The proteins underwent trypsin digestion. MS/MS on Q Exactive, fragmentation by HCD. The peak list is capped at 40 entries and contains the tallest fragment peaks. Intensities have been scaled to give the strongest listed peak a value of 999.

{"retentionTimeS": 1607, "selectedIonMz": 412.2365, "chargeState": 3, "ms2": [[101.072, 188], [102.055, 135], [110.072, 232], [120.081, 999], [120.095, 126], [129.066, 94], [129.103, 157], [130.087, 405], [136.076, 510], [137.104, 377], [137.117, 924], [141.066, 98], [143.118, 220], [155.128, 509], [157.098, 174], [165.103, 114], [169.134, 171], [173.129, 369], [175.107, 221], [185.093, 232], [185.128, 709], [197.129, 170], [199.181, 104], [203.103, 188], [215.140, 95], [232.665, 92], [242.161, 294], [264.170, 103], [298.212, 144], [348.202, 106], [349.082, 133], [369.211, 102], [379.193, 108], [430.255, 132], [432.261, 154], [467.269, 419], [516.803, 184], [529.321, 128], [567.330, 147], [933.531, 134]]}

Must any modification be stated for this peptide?
Yes, as follows: a heavy SILAC label on R5 and a heavy SILAC label on K11.

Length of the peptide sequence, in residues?
Residues: 11.

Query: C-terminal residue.
K, that is, lysine.

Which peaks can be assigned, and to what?
155.128  y1 +K[Label:13C(6)15N(2)]
242.161  y2 +S
933.531  y8
467.269  y8++
516.803  y9++ +V
567.330  y10++ +T
203.103  b2 +TT
137.117  y1-H2O
185.093  b2-H2O
175.107  a2
432.261  int(PR[Label:13C(6)15N(4)]PA)
136.076  imm. Y

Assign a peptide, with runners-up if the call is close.
TTVPR[Label:13C(6)15N(4)]PAPYSK[Label:13C(6)15N(2)] - 0.99